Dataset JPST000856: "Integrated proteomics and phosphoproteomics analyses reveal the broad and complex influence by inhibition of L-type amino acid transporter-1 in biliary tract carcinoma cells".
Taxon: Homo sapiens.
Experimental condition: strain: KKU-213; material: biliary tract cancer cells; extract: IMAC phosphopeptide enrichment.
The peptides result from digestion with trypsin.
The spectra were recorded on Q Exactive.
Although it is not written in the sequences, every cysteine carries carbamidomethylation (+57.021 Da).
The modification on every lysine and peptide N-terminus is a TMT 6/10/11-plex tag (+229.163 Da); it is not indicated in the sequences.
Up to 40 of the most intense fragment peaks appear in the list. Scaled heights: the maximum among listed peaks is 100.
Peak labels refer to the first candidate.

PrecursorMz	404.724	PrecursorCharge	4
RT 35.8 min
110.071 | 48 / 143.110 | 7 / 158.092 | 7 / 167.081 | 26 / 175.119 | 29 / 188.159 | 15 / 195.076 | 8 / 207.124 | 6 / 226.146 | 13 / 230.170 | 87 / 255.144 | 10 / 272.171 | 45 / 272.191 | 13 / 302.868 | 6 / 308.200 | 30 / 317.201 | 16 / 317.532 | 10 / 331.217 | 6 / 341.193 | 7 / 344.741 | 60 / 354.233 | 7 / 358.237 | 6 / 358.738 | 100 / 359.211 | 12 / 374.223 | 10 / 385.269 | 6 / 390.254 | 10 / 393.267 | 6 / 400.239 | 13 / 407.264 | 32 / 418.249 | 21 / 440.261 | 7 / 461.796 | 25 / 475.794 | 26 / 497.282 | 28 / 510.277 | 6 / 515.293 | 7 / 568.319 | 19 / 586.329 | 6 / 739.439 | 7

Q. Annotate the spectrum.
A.
175.119: y1 +R
272.171: y2 +P
359.211: b1 +E
358.738: b2(2+) +K
407.264: b3(2+) +P
475.794: b4(2+) +H
317.532: b4(3+)
158.092: y1-17
255.144: y2-17
341.193: y3-98
440.261: y4-98
497.282: y5-98
568.319: y6-98
331.217: a1
110.071: imm H
230.170: intact tag

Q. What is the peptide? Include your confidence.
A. EKPHAGVS(ph)PR, near certain, 99%

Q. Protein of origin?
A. Lysine-specific demethylase 9 (RSBN1, Q5VWQ0), residues 74 to 83.

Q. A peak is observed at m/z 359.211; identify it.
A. m/z 359.211: b1, the first residue (E), charge 1+.

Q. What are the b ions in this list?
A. b1, b2, b3 and b4.